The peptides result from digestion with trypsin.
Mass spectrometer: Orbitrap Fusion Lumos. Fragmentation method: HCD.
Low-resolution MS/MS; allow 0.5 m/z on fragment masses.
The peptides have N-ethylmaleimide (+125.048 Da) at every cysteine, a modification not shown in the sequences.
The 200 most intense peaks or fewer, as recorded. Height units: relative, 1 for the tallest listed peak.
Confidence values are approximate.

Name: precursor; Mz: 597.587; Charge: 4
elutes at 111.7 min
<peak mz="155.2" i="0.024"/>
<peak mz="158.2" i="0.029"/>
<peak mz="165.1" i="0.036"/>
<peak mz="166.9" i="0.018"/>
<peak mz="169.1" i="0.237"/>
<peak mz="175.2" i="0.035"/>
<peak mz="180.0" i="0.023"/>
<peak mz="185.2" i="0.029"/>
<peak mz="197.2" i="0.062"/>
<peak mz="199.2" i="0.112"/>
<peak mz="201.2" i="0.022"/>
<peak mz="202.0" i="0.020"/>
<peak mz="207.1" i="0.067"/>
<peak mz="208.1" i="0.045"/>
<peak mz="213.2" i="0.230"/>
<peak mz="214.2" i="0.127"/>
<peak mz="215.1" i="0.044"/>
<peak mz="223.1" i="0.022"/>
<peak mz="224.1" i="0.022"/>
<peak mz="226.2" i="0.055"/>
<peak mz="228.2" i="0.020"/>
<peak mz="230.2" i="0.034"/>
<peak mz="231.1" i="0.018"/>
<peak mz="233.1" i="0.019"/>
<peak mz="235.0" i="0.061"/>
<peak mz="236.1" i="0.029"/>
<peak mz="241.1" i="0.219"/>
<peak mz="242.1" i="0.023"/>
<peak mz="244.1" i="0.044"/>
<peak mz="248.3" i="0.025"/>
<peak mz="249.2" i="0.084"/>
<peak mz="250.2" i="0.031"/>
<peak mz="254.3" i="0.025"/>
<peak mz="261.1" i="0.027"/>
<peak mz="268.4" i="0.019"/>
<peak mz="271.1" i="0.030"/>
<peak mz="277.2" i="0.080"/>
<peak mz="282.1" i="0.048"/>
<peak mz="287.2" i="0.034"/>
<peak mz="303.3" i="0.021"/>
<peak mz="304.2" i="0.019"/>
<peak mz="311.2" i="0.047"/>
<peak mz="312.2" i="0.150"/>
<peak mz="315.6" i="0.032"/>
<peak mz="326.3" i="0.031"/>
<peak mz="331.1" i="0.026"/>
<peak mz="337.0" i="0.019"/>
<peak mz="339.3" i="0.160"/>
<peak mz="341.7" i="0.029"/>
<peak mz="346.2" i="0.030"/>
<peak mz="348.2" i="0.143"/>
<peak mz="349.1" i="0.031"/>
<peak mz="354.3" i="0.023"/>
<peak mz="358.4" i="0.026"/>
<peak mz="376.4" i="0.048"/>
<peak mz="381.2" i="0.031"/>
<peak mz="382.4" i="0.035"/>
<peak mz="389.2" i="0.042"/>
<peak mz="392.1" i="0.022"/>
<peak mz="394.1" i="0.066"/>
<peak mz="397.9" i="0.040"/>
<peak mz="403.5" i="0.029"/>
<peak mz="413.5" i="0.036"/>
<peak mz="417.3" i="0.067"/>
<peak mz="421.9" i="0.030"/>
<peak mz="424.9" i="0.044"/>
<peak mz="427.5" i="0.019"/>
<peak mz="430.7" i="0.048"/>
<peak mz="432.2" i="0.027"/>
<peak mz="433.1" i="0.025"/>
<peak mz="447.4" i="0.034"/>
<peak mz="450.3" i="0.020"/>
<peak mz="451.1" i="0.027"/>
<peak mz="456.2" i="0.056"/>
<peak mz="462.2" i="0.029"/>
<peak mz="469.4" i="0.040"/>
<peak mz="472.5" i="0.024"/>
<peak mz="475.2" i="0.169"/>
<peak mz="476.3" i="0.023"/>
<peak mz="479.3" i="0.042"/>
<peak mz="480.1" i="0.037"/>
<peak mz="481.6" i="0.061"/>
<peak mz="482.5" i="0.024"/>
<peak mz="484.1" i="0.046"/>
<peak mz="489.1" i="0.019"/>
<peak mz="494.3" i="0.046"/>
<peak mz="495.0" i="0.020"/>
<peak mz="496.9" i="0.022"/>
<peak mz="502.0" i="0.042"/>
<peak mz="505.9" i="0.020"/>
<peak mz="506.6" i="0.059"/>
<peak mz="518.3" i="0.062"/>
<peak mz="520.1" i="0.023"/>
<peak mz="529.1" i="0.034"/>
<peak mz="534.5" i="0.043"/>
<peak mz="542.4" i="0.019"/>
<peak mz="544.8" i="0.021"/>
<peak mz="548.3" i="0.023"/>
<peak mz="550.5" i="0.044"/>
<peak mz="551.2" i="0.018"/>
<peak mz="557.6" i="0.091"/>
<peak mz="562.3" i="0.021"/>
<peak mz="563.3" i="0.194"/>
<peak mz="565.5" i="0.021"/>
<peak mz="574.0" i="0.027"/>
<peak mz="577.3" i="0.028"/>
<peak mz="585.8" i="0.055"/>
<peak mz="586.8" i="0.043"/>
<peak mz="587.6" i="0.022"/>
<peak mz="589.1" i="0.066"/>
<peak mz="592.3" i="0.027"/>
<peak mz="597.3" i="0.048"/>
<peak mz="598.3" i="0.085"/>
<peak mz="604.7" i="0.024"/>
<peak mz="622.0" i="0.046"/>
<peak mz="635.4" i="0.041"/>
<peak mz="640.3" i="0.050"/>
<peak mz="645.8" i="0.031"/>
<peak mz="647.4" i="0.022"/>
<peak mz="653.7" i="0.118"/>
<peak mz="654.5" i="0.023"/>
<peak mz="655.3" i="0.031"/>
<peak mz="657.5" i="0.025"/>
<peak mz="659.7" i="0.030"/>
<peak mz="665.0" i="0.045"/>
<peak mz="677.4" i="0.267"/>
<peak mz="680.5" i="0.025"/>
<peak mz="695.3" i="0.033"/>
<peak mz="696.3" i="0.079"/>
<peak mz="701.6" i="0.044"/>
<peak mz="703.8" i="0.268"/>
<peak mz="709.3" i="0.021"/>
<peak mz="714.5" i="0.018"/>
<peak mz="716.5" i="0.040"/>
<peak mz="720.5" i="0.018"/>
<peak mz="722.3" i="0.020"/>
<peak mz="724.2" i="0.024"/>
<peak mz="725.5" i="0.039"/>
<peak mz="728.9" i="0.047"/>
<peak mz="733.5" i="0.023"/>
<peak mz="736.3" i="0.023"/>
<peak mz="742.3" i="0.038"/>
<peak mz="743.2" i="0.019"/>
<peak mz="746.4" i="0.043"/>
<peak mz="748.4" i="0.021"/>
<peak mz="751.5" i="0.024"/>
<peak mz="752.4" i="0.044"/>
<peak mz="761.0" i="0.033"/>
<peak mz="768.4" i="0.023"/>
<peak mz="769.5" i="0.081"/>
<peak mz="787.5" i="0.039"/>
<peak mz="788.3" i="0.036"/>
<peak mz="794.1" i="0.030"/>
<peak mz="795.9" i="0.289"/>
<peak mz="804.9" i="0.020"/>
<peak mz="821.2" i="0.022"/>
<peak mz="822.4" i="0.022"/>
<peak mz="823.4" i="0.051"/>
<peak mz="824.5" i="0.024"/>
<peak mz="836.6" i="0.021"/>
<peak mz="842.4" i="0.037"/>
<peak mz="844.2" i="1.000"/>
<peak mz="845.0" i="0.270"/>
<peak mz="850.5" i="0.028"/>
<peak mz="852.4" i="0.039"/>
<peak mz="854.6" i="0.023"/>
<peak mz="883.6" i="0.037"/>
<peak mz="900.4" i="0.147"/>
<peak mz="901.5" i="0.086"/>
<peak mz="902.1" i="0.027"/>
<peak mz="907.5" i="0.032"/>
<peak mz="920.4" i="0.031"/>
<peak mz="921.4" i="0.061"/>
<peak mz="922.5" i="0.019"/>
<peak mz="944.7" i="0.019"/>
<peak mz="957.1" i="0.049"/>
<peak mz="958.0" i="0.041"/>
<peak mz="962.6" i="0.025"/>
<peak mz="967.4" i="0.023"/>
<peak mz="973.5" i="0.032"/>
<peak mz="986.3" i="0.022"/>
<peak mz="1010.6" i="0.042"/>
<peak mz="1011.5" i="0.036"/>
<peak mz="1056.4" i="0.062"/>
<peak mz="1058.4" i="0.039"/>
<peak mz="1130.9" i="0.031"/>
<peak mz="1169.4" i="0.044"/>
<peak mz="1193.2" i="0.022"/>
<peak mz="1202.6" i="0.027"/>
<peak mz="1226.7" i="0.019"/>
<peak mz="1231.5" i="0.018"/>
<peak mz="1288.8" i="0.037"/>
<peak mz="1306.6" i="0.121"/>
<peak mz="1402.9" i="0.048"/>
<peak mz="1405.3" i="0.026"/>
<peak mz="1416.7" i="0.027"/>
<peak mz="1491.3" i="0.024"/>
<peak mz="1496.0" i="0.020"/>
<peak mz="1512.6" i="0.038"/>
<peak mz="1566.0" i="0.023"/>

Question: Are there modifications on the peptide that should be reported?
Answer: Yes, the following: an acetaldehyde adduct on the N-terminus.

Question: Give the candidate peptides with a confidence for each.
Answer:
#1 (+26)-TLAYLLPAIVHINHQPYLER (prob. 85%)

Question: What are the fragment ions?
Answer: y_1+ at 175.2, y_5+ at 677.4, y_5++ at 339.3, y_8+ at 1056.4, y_10+ at 1306.6, y_10++ at 653.7, y_11++ at 703.8, y_13++ at 795.9, y_14++ at 844.2, y_15++ at 900.4, b_2+ at 241.1, b_3+ at 312.2, b_4+ at 475.2, b_2-H2O+ at 223.1, a_2+ at 213.2, y_4-NH3+ or y_14+++ at 563.3, b_4+ isotope at 476.3

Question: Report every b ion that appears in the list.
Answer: b2, b3 and b4.